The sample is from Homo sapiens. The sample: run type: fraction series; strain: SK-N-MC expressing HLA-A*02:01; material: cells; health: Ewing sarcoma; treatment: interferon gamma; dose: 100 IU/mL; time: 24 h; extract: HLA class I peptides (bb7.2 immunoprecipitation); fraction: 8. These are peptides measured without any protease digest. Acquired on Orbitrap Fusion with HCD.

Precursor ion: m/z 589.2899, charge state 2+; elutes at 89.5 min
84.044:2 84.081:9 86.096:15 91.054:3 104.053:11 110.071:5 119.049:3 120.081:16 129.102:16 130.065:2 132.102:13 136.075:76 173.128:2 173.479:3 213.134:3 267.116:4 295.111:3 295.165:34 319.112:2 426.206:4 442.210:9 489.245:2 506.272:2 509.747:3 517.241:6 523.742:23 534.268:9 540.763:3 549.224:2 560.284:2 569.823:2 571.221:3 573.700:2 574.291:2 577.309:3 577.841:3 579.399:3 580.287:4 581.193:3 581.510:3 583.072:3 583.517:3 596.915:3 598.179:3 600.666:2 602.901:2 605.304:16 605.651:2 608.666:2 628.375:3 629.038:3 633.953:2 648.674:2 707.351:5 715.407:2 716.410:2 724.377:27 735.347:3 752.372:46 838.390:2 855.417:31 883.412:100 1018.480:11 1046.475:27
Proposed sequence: RTFEAFMYL
Assignment confidence: almost certain
PTMs: none
Elemental formula: C56H80N12O14S
Monoisotopic mass: 1176.5638 Da
Precursor error: +1.3 ppm
Share of listed intensity explained: 80%
Cleavages seen: 5 of 8
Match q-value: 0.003
Source protein: Ubiquitin carboxyl-terminal hydrolase 8 (USP8, P40818)
Position in protein: 944-952
Protein's organism: Homo sapiens
Precursor neutral mass: 1176.565 Da
Residues whose order the peaks leave open: R1-E4
Explained peaks: 84.044 -> imm E-H2O, 86.096 -> imm L/I, 104.053 -> imm M, 120.081 -> imm F, 132.102 -> y1, 136.075 -> imm Y, 267.116 -> int(MY-CO), 295.111 -> int(MY), 295.165 -> y2, 426.206 -> y3, 442.210 -> b7++, 506.272 -> a4, 517.241 -> b4-NH3, 523.742 -> b8++, 534.268 -> b4, 577.309 -> a5, 580.287 -> prec-H2O++, 605.304 -> b5, 724.377 -> a6, 735.347 -> b6-NH3, 752.372 -> b6, 855.417 -> a7, 883.412 -> b7, 1018.480 -> a8, 1046.475 -> b8